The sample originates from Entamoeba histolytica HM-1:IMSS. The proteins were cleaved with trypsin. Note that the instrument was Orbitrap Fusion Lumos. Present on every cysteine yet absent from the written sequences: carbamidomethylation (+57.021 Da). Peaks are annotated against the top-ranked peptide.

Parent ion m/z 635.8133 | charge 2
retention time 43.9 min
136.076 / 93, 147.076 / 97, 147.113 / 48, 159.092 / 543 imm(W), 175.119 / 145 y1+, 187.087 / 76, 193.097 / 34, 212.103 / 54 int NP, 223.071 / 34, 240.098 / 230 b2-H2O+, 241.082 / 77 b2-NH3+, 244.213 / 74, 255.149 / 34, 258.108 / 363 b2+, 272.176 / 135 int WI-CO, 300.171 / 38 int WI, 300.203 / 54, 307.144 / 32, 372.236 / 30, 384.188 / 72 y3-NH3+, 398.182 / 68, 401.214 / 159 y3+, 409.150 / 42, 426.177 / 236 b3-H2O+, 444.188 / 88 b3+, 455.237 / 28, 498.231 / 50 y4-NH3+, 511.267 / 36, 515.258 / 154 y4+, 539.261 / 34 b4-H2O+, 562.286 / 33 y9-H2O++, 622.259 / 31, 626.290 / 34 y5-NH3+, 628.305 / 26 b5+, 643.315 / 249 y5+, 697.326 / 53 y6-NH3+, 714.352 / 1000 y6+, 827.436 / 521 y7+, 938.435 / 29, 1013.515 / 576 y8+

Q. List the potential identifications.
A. EQWIAQNPER
Reliability: confident, 99%